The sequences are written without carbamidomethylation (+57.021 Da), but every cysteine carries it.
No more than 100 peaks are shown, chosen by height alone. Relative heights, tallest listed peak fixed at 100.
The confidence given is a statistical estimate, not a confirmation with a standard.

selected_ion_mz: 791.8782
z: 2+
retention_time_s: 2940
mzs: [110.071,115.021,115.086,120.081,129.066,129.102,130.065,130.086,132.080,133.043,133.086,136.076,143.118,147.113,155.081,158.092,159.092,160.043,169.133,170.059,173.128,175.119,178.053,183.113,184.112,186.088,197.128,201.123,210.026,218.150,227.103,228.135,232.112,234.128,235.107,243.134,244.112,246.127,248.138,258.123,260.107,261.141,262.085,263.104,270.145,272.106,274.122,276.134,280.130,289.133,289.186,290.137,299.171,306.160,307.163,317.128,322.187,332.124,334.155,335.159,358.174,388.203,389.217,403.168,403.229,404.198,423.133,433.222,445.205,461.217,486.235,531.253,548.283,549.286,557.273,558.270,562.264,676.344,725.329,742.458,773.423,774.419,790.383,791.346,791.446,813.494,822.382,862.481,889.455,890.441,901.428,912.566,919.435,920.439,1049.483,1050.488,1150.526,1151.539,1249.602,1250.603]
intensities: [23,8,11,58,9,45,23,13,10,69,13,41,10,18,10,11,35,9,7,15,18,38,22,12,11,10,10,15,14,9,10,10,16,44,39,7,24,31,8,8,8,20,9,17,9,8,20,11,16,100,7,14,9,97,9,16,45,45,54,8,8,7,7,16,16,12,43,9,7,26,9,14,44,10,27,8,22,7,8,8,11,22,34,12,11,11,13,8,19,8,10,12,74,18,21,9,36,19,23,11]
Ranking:
1) WFVTCVNQPEFR: 0.99
Elemental formula: C73H103N19O19S | Cleavages seen: 8 of 11 | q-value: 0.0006 | Precursor neutral mass: 1581.742 Da
Assignments: y1+ = 175.119; y2+ = 322.187; y4+ = 548.283; y5+ = 676.344; y7+ = 889.455; y8+ = 1049.483; y9+ = 1150.526; y10+ = 1249.602; b2+ = 334.155; b3+ = 433.222; y1-NH3+ = 158.092; y4-NH3+ = 531.253; a2+ = 306.160; immonium F = 120.081; immonium C(cam) = 133.043; immonium W = 159.092; a2+ isotope = 307.163; b2+ isotope = 335.159; y4+ isotope = 549.286; y8+ isotope = 1050.488; y9+ isotope = 1151.539; y10+ isotope = 1250.603

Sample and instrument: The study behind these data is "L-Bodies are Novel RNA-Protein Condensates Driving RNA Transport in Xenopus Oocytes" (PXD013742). Origin (species): Xenopus laevis. The study isolates L-bodies, RNA-protein condensates involved in RNA localization in Xenopus oocytes, and characterizes their proteome. Cross-linked stage II oocyte lysate was separated by size-exclusion chromatography, and void-volume fraction pools were immunoprecipitated with antibodies against an hnRNP protein or Staufen, or with control IgG, for LC-MS/MS. Formaldehyde cross-linked oocyte lysate, Sephacryl S400 size-exclusion, immunoprecipitation of void fractions, tryptic digestion, C18 Sep-Pak desalting; 90 min reversed-phase C18 gradient on Agilent 1200 HPLC with Q Exactive Plus. The sample: material: oocyte lysate, cross-linked, size-exclusion void-volume fractions; time: stage II oocyte. Protease for the digest: trypsin.